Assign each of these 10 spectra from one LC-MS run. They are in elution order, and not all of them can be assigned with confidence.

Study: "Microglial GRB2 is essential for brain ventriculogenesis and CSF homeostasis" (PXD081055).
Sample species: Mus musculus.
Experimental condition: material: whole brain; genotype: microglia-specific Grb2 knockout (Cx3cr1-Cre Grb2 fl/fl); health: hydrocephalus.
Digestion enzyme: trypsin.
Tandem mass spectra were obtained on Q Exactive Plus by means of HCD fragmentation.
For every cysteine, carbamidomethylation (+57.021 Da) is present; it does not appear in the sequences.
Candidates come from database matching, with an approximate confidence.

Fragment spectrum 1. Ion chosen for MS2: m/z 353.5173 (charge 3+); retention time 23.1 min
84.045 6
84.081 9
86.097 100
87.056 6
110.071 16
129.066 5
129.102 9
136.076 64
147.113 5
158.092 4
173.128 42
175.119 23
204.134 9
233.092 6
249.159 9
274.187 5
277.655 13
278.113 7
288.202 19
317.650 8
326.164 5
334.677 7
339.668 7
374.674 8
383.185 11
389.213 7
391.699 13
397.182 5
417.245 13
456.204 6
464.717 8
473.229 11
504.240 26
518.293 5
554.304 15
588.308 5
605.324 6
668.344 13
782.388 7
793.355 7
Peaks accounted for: 175.119: y1, 288.202: y2, 417.245: y3, 554.304: y4, 277.655: y4^2, 668.344: y5, 334.677: y5^2, 782.388: y6, 391.699: y6^2, 473.229: y7^2, 158.092: y1-NH3, 326.164: y5-NH3^2, 383.185: y6-NH3^2, 464.717: y7-NH3^2, 249.159: a2, 278.113: internal-YN, 84.045: E-H2O immonium, 86.097: L/I immonium, 87.056: N immonium, 110.071: H immonium, 136.076: Y immonium
Proposed peptides: {"LYNNHEIR": "99%"}
Monoisotopic mass: 1057.5305 Da | Explained intensity: 68% | Cleavages seen: 7 of 7 | Protein's organism: Mus musculus | Neutral mass: 1057.530 Da

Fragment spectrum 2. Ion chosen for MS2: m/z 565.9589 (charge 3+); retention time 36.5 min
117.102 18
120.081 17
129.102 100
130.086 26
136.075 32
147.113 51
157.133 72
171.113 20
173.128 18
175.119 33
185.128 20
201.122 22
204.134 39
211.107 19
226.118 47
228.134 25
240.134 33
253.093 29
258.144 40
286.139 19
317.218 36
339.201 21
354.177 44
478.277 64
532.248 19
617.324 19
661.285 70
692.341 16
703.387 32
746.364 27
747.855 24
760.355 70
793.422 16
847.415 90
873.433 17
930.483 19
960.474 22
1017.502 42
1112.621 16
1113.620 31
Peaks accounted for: 147.113: y1, 793.422: y7, 930.483: y8, 692.341: y13^2, 185.128: b2, 129.102: y1-H2O, 130.086: y1-NH3, 747.855: y14-NH3^2, 157.133: a2, 120.081: F immonium
Proposed peptides: {"AIQGATSHHLGQNFSK": "85%"}
Monoisotopic mass: 1694.8489 Da | Explained intensity: 26% | Cleavages seen: 5 of 15 | Protein's organism: Mus musculus | Neutral mass: 1694.855 Da
Likely interfering peptide: LGSLVENNER (2+), giving 171.113: b2, 175.119: y1, 258.144: b3, 532.248: y4, 661.285: y5, 760.355: y6, 960.474: y8

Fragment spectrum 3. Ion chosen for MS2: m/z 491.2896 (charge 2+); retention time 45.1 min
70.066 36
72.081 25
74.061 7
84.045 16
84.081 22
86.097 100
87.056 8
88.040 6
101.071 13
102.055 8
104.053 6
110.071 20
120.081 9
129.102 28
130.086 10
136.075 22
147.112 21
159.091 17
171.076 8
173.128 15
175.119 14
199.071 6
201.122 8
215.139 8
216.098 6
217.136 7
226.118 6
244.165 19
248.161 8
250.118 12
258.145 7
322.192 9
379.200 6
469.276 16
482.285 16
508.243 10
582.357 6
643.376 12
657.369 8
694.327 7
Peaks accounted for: 147.112: y1, 244.165: y2, 469.276: y4, 582.357: y5, 216.098: b2, 129.102: y1-H2O, 130.086: y1-NH3, 199.071: b2-NH3, 101.071: a1, 482.285: precursor-H2O^2, 226.118: internal-PQ, 70.066: P immonium, 84.045: Q-NH3 immonium, 84.081: K-NH3 immonium, 86.097: L/I immonium
Proposed peptides: {"QSAILPQPK": "80%"}
Neutral mass: 980.565 Da

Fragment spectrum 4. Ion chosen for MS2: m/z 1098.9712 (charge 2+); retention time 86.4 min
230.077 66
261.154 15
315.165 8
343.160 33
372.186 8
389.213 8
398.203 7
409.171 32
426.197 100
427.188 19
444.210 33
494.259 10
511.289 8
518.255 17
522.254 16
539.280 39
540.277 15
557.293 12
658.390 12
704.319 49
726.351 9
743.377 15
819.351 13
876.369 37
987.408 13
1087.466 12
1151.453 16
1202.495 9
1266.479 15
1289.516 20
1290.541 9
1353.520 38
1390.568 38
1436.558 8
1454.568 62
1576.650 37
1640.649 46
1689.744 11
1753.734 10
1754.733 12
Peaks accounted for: 261.154: y2, 389.213: y3, 518.255: y4, 704.319: y6, 819.351: y7, 876.369: y8, 1151.453: y10, 1266.479: y11, 1353.520: y12, 1454.568: y13, 1640.649: y14, 1753.734: y15, 230.077: b2, 343.160: b3, 444.210: b4, 557.293: b5, 743.377: b6, 372.186: y3-NH3, 987.408: y9-NH3, 1087.466: y10-CH4SO, 1202.495: y11-CH4SO, 1289.516: y12-CH4SO, 1390.568: y13-CH4SO, 1436.558: y13-H2O, 1576.650: y14-CH4SO, 426.197: b4-H2O, 539.280: b5-H2O, 726.351: b6-NH3, 315.165: a3, 1754.733: y15 13C
Proposed peptides: {"DNLTLWTSDM(+15.99)QGDGEEQNK": "99%"}
Monoisotopic mass: 2195.9277 Da | Explained intensity: 85% | Cleavages seen: 14 of 18 | Protein's organism: Mus musculus | Neutral mass: 2195.928 Da

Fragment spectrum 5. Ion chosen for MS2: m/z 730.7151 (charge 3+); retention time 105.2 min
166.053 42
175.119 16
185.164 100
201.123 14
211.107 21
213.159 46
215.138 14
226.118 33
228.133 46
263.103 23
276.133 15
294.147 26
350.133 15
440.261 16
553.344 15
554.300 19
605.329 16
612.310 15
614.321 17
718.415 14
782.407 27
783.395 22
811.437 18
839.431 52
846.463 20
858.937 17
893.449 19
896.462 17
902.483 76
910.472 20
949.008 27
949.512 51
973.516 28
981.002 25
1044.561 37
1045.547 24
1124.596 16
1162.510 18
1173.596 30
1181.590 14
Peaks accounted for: 440.261: y4, 553.344: y5, 902.483: y8, 973.516: y9, 1044.561: y10, 1173.596: y11, 213.159: b2, 185.164: a2, 350.133: internal-FDS
Proposed peptides: {"IVFDSIDNLEAAPHDIGHVK": "90%"}
Monoisotopic mass: 2189.1117 Da | Explained intensity: 34% | Cleavages seen: 7 of 19 | Protein's organism: Mus musculus | Neutral mass: 2189.123 Da

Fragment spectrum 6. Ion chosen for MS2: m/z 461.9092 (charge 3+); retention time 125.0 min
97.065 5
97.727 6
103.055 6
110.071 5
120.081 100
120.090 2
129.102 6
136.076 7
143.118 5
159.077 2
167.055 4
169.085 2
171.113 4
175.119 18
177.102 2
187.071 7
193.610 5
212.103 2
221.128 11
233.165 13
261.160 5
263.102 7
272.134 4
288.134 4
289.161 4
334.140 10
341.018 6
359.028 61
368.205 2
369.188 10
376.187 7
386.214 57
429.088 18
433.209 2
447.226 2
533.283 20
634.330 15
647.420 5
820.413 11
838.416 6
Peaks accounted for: 175.119: y1, 289.161: y2, 386.214: y3, 193.610: y3^2, 533.283: y4, 634.330: y5, 838.416: y7, 261.160: b2, 376.187: b3, 447.226: b4, 272.134: y2-NH3, 368.205: y3-H2O, 369.188: y3-NH3, 820.413: y7-H2O, 233.165: a2, 143.118: internal-AV-CO, 159.077: internal-DA-CO, 171.113: internal-AV, 187.071: internal-DA, 212.103: internal-PN, 263.102: internal-FD, 334.140: internal-FDA, 433.209: internal-FDAV, 120.081: F immonium
Proposed peptides: {"IFDAVGFTFPNR": "90%"}
Monoisotopic mass: 1382.6983 Da | Explained intensity: 68% | Cleavages seen: 9 of 11 | Protein's organism: Mus musculus | Neutral mass: 1382.706 Da

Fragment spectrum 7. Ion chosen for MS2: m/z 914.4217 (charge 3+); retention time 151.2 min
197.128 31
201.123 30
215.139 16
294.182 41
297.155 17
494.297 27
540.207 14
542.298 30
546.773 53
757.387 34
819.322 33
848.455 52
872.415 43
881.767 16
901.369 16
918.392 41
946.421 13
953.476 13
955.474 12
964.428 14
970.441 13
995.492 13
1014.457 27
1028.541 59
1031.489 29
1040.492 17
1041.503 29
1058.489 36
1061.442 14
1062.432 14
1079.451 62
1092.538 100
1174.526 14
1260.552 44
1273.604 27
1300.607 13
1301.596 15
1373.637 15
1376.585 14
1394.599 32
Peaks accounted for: 294.182: y2, 494.297: y4, 848.455: y8, 995.492: y9, 1092.538: y10, 546.773: y10^2, 819.322: b7, 918.392: b8, 1031.489: b9, 1028.541: y10-CH4SO, 953.476: y18-NH3^2, 540.207: b5-NH3, 901.369: b8-NH3, 1014.457: b9-NH3, 197.128: internal-IT-H2O, 201.123: internal-SL, 215.139: internal-IT
Proposed peptides: {"QNQDAFDVIITDSSDPM(+15.99)GPAESLFK": "90%"}
Monoisotopic mass: 2740.2538 Da | Explained intensity: 52% | Cleavages seen: 8 of 24 | Protein's organism: Mus musculus | Neutral mass: 2740.243 Da

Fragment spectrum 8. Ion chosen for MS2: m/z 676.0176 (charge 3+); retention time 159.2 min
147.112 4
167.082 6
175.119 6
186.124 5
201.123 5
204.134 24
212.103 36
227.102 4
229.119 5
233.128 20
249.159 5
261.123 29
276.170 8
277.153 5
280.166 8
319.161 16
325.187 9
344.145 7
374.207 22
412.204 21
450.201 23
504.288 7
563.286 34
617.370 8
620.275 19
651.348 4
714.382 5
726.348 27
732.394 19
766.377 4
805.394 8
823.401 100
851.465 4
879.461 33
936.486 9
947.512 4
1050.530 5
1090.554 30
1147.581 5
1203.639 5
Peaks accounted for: 147.112: y1, 204.134: y2, 319.161: y3, 450.201: y4, 563.286: y5, 726.348: y6, 823.401: y7, 412.204: y7^2, 936.486: y8, 1050.530: y9, 1147.581: y10, 276.170: b2, 617.370: b5, 732.394: b6, 879.461: b7, 1090.554: b9, 1203.639: b10, 805.394: y7-H2O, 186.124: b3-H2O^2, 714.382: b6-H2O, 851.465: a7, 201.123: internal-LD-CO, 212.103: internal-PN, 229.119: internal-LD, 233.128: internal-PY-CO, 249.159: internal-YL-CO, 261.123: internal-PY, 277.153: internal-YL, 325.187: internal-PNL, 344.145: internal-DLD, 374.207: internal-LPY, 620.275: internal-PYLMD
Proposed peptides: {"FKLDLDFPNLPYLMDGK": "99%"}
Monoisotopic mass: 2025.0281 Da | Explained intensity: 92% | Cleavages seen: 13 of 16 | Protein's organism: Mus musculus | Neutral mass: 2025.031 Da

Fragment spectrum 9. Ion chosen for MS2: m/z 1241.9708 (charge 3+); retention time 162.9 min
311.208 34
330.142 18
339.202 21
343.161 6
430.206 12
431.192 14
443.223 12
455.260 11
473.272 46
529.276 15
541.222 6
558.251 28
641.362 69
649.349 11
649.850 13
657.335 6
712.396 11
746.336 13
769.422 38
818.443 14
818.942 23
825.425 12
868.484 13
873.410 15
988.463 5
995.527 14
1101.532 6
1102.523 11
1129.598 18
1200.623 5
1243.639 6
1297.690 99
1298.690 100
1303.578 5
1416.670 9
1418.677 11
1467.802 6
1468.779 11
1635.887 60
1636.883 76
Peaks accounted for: 473.272: y4, 641.362: y6, 712.396: y7, 769.422: y8, 868.484: y9, 1129.598: y12, 1200.623: y13, 1297.690: y14, 649.349: y14^2, 1467.802: y16, 1635.887: y18, 818.443: y18^2, 330.142: b3, 443.223: b4, 558.251: b5, 873.410: b8, 1101.532: b10, 1303.578: b12, 1416.670: b13, 455.260: y4-H2O, 541.222: b5-NH3, 339.202: internal-GLPA, 343.161: internal-NLD, 430.206: internal-PAGGF, 431.192: internal-DPFA, 529.276: internal-PAGGFV, 649.850: y14^2 13C, 818.942: y18^2 13C, 1298.690: y14 13C, 1636.883: y18 13C
Proposed peptides: {"SQNLDPFADLSDLSSSLQGLPAGLPAGGFVGAPAPTQK": "90%"}
Monoisotopic mass: 3722.8792 Da | Explained intensity: 86% | Cleavages seen: 17 of 37 | Protein's organism: Mus musculus | Neutral mass: 3722.891 Da

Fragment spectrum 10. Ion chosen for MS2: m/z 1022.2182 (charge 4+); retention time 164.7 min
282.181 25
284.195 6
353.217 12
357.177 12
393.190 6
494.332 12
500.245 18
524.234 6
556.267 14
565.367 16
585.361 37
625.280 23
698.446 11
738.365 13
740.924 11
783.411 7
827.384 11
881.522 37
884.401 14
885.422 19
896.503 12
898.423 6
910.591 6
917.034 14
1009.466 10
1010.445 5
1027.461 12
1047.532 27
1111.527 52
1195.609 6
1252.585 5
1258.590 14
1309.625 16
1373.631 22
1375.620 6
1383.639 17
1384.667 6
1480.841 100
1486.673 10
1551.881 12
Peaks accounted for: 393.190: y3, 524.234: y4, 625.280: y5, 738.365: y6, 885.422: y7, 1111.527: y9, 556.267: y9^2, 1258.590: y10, 1373.631: y11, 500.245: b5, 827.384: b8, 898.423: b9, 1027.461: b10, 1383.639: b13, 1047.532: y9-CH4SO, 1309.625: y11-CH4SO, 1009.466: b10-H2O, 1010.445: b10-NH3, 357.177: internal-LQD
Proposed peptides: {"SLGQNPTEAELQDMINEVDADGNGTIDFPEFLTMM(+15.99)AR": "85%", "SLGQNPTEAELQDMINEVDADGNGTIDFPEFLTM(+15.99)MAR": "5%"}
Too few site-determining ions to place the modification firmly.
Monoisotopic mass: 4084.8340 Da | Explained intensity: 45% | Cleavages seen: 13 of 36 | Neutral mass: 4084.844 Da
Likely interfering peptide: LVAPLAPDMQVLVIPLLDK (2+), giving 284.195: b3, 494.332: b5, 565.367: b6, 585.361: y5, 698.446: y6, 910.591: y8, 1480.841: y13, 1551.881: y14